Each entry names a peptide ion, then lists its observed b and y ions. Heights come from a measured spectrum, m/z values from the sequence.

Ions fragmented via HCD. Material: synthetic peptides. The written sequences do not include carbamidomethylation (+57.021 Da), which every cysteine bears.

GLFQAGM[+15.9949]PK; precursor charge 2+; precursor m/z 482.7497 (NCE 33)
147.113 5 y(1)
171.113 18 b(2)
244.166 55 y(2)
318.181 7 b(3)
324.163 3 y(6)^2
391.201 5 y(3)
397.697 5 y(7)^2
448.222 37 y(4)
519.260 100 y(5)
647.318 36 y(6)
794.387 24 y(7)

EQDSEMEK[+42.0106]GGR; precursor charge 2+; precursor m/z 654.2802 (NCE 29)
175.119 5 y(1)
232.140 8 y(2)
258.108 15 b(2)
289.162 66 y(3)
360.179 2 y(6)^2
373.135 2 b(3)
459.267 49 y(4)
588.310 61 y(5)
719.350 93 y(6)
848.393 44 y(7)
935.425 48 y(8)
1050.452 100 y(9)

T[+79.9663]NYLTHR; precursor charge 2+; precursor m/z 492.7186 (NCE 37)
175.119 59 y(1)
263.658 1 y(4)^2
312.178 20 y(2)
345.190 3 y(5)^2
413.226 91 y(3)
526.310 100 y(4)
689.373 46 y(5)
803.416 26 y(6)

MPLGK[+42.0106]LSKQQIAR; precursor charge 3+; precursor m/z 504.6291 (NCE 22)
229.101 3 b(2)
342.185 4 b(3)
372.230 1 y(6)^2
415.746 2 y(7)^2
472.288 3 y(8)^2
487.299 2 y(4)
513.294 1 b(9)^2
557.341 2 y(9)^2
569.312 1 b(5)
577.324 1 b(10)^2
585.851 18 y(10)^2
615.357 3 y(5)
642.393 32 y(11)^2
682.396 2 b(6)
690.920 100 y(12)^2
769.428 1 b(7)
897.523 1 b(8)

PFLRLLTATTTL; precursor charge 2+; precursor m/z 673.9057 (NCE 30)
132.102 27 y(1)
233.150 100 y(2)
245.128 13 b(2)
334.197 13 y(3)
370.745 9 b(6)^2
421.268 15 b(7)^2
435.245 4 y(4)
456.787 26 b(8)^2
507.311 23 b(9)^2
557.835 4 b(10)^2
627.398 10 b(5)
740.482 39 b(6)
841.529 24 b(7)
912.567 57 b(8)
989.599 4 y(9)
1013.614 52 b(9)
1102.683 8 y(10)
1114.662 51 b(10)
1215.710 13 b(11)

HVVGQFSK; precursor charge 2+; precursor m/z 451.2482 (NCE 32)
147.113 44 y(1)
234.145 40 y(2)
237.135 87 b(2)
261.145 2 b(5)^2
336.203 5 b(3)
381.213 31 y(3)
393.224 7 b(4)
509.272 5 y(4)
521.283 47 b(5)
566.293 35 y(5)
665.362 100 y(6)
668.352 25 b(6)
755.383 4 b(7)
764.430 53 y(7)

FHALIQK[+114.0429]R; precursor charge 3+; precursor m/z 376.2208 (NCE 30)
175.119 21 y(1)
285.135 82 b(2)
329.703 3 y(4)^2
356.172 100 b(3)
417.257 24 y(2)
469.256 60 b(4)
490.293 3 y(7)^2
545.315 30 y(3)
582.340 12 b(5)
658.399 10 y(4)
710.398 2 b(6)
771.484 2 y(5)

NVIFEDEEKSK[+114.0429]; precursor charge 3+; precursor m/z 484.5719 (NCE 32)
214.119 88 b(2)
261.156 40 y(1)
327.203 40 b(3)
348.188 2 y(2)
425.201 4 y(6)^2
474.271 9 b(4)
476.283 78 y(3)
489.722 3 y(7)^2
563.257 31 y(8)^2
603.314 3 b(5)
605.325 63 y(4)
619.799 3 y(9)^2
718.341 4 b(6)
734.368 37 y(5)
847.383 2 b(7)
849.395 100 y(6)
978.437 98 y(7)
1125.506 43 y(8)

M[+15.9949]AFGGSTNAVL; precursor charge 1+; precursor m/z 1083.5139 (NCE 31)
219.080 64 b(2)
366.148 89 b(3)
423.170 17 b(4)
480.191 37 b(5)
567.223 19 b(6)
782.314 25 b(8)
853.351 100 b(9)
952.419 16 b(10)

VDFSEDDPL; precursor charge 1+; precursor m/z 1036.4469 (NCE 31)
215.103 27 b(2)
229.155 100 y(2)
344.182 12 y(3)
362.171 21 b(3)
449.203 14 b(4)
578.246 8 b(5)
675.283 6 y(6)
693.273 7 b(6)
808.300 10 b(7)

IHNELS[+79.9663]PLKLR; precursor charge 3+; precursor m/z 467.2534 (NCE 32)
175.119 36 y(1)
208.653 5 y(3)^2
251.150 100 b(2)
288.203 47 y(2)
313.721 42 y(5)^2
365.193 14 b(3)
416.298 95 y(3)
494.236 33 b(4)
529.382 62 y(4)
575.305 9 y(9)^2
607.320 3 b(5)
626.435 45 y(5)
643.834 4 y(10)^2

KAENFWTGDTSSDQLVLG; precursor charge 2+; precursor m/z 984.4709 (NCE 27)
189.123 16 y(2)
200.139 2 b(2)
288.192 10 y(3)
329.182 7 b(3)
401.276 2 y(4)
443.225 6 b(4)
575.762 4 b(10)^2
590.293 31 b(5)
619.278 4 b(11)^2
662.794 3 b(12)^2
720.307 25 b(13)^2
776.373 39 b(6)
784.337 88 b(14)^2
840.879 100 b(15)^2
877.420 24 b(7)
890.413 35 b(16)^2
934.442 3 b(8)
946.955 10 b(17)^2
1049.469 15 b(9)
1150.516 13 b(10)
1237.548 8 b(11)
1324.580 3 b(12)
1439.607 6 b(13)
1567.666 2 b(14)